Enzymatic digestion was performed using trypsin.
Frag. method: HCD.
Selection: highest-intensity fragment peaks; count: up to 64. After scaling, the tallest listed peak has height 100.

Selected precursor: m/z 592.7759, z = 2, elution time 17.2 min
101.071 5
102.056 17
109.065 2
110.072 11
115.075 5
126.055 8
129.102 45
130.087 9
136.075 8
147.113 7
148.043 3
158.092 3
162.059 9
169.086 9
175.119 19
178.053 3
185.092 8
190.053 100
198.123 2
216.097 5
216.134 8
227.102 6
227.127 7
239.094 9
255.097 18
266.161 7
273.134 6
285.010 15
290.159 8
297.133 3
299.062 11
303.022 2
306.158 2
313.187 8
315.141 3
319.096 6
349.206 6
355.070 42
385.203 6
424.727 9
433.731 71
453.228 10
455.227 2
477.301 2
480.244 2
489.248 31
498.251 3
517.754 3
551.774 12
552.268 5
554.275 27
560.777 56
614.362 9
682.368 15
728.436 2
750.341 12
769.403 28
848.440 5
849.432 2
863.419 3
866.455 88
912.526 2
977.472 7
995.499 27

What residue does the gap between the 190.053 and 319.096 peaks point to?
It works out to 129.043, which fits glutamate (E) (residue mass 129.043).

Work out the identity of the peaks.
175.119 y(1)
306.158 y(2)
453.228 y(3)
554.275 y(4)
682.368 y(5)
769.403 y(6)
385.203 y(6)^2
866.455 y(7)
433.731 y(7)^2
995.499 y(8)
498.251 y(8)^2
190.053 b(1)
319.096 b(2)
158.092 y(1)-NH3
848.440 y(7)-H2O
849.432 y(7)-NH3
424.727 y(7)-H2O^2
489.248 y(8)-H2O^2
255.097 b(2)-CH4SO
162.059 a(1)
560.777 parent-CH4SO^2
185.092 internal-PS
198.123 internal-SK-H2O
216.134 internal-SK
227.102 internal-EP
313.187 internal-PSK
102.056 Imm-E

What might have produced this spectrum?
[Acetyl]-M[Oxidation]EPSKTFMR [near certain, 99%]

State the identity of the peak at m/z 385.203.
Peak m/z 385.203 -> y(6)^2: the last 6 residues (SKTFMR), charge 2+.